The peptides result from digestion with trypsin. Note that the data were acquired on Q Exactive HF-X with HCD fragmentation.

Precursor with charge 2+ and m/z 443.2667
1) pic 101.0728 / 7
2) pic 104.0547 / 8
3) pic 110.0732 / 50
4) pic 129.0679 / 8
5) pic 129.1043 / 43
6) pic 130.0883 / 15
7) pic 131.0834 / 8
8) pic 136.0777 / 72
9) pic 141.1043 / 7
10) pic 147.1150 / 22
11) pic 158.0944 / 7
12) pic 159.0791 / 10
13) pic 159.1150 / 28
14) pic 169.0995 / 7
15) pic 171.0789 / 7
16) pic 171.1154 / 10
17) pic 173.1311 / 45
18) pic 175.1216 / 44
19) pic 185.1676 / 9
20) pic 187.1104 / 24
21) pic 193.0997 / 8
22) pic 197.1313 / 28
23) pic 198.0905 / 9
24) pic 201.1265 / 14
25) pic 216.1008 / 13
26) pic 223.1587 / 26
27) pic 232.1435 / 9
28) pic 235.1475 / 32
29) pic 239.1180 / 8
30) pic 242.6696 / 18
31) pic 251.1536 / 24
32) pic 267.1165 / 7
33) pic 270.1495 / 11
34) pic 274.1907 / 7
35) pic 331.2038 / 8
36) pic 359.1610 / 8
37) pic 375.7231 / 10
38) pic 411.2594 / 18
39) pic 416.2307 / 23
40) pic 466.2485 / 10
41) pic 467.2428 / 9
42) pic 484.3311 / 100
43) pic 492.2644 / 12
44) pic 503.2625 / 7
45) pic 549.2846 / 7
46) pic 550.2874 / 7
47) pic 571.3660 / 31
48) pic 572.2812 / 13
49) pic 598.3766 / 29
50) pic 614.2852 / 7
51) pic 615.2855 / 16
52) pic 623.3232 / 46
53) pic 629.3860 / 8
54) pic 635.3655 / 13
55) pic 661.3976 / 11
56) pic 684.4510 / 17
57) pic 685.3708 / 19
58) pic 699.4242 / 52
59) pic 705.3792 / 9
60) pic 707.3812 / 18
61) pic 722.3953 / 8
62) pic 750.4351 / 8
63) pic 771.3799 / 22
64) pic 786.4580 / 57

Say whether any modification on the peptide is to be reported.
No, none to report.

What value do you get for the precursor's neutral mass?
884.519 Da, from (m/z − 1.00728) × 2.

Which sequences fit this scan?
{"VSTNPIVR": 0.99}

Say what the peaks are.
y(1) at 175.1216 | y(2) at 274.1907 | y(4) at 484.3311 | y(4)^2 at 242.6696 | y(5) at 598.3766 | y(6) at 699.4242 | y(7) at 786.4580 | b(2) at 187.1104 | y(1)-NH3 at 158.0944 | b(2)-H2O at 169.0995 | b(3)-H2O at 270.1495 | a(2) at 159.1150